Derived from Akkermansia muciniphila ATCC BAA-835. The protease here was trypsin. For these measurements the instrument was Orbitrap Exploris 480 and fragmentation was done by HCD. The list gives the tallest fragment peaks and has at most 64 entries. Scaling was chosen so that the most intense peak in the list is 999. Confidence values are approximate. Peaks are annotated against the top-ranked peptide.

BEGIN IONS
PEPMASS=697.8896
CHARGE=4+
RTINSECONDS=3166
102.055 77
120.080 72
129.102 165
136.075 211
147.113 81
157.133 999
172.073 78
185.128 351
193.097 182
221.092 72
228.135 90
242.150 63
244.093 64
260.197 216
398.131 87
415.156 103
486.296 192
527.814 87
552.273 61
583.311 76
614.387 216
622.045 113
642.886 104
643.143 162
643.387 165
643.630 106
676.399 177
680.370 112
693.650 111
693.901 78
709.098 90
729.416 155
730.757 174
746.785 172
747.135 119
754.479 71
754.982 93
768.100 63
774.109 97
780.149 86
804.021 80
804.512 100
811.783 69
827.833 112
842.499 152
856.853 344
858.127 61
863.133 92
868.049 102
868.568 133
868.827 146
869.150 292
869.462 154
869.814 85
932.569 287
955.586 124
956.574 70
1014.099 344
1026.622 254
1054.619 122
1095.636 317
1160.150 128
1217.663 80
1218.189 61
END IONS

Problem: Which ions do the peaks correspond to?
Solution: y1+ = 147.113; y2+ = 260.197; y4+ = 486.296; y5+ = 614.387; y6+ = 729.416; y7+ = 842.499; y8+ = 955.586; y9+ = 1026.622; y13++ = 754.479; y14++ = 804.021; y15++ = 868.049; y16++ = 932.569; y16+++ = 622.045; y17++ = 1014.099; y17+++ = 676.399; y18++ = 1095.636; y18+++ = 730.757; y19++ = 1160.150; y20+++ = 811.783; b2+ = 185.128; b3+ = 242.150; y1-H2O+ = 129.102; a2+ = 157.133; internal-GN = 172.073; internal-QV = 228.135; internal-NE = 244.093; internal-GNNE = 415.156; E immonium = 102.055; Y immonium = 136.075; y13++ isotope = 754.982

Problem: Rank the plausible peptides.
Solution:
1. ALGNNEYYEQVLRVIALLDKPEIK (confidence 99%)

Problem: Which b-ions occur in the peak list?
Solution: b2 and b3.